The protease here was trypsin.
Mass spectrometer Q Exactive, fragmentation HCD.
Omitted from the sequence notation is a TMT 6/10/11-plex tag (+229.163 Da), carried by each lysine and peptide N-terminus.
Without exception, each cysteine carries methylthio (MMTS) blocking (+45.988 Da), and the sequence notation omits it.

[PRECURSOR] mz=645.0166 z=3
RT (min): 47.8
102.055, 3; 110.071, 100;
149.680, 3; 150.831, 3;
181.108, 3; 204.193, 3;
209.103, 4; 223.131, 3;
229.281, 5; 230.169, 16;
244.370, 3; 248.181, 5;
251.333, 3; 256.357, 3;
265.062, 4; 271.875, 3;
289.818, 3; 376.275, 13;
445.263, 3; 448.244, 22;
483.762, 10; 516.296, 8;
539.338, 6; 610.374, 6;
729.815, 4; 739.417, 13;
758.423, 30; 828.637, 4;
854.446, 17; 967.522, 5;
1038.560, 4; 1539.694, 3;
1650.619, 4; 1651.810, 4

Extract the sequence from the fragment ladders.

With a charge of 3+, the precursor at m/z 645.0166 amounts to 1932.028 Da as a neutral molecule.

y series, reading in from the C-terminus, initial value water plus a proton (19.018):
y1 376.275: +357.257 = K(+229.16)
y2 539.338: +163.063 = Y
y3 610.374: +71.036 = A
y4 739.417: +129.043 = E
y5 854.446: +115.029 = tentatively D
y6 967.522: +113.076 = L/I
y7 1038.560: +71.038 = A
Last y ion to whole peptide (MH+): 894.48 = an unread stretch

Reading from the N-terminal end, the b series starts at a proton (1.007):
b2 445.263: +444.256 = possibly N + T, or Q + S, after taking off the terminal +229.16 (order not shown)
b3 516.296: +71.033 = A
b5 758.423: +242.127 = possibly E + L/I (order not shown)

From b 758.423, y 1038.560 and the neutral mass: 137.06 = H

These singly charged ions give only part of the sequence: [444.256 Da]A[242.127 Da]HAL[115.029 Da]EAYK. L is written for L/I.

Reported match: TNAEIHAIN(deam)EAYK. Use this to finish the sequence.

(tmt)-TN accounts for the 444.256 gap (calc. 444.254).
EI accounts for the 242.127 gap (calc. 242.127).
N(deam) accounts for the 115.029 gap (calc. 115.027).
Total: 1932.036 Da calculated, 1932.028 Da from the precursor.

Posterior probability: 90%
Peak annotations: immonium H = 110.071, b_5 = 758.423, b_6²⁺ = 448.244, y_5 = 854.446, cleaved tag = 230.169, y_1 = 376.275, y_4 = 739.417, b_7²⁺ = 483.762, b_3 = 516.296, y_3 = 610.374, y_2 = 539.338, y_6 = 967.522, internal-HA = 209.103, y_7 = 1038.560, b_2 = 445.263, immonium E = 102.055, internal-HA-CO = 181.108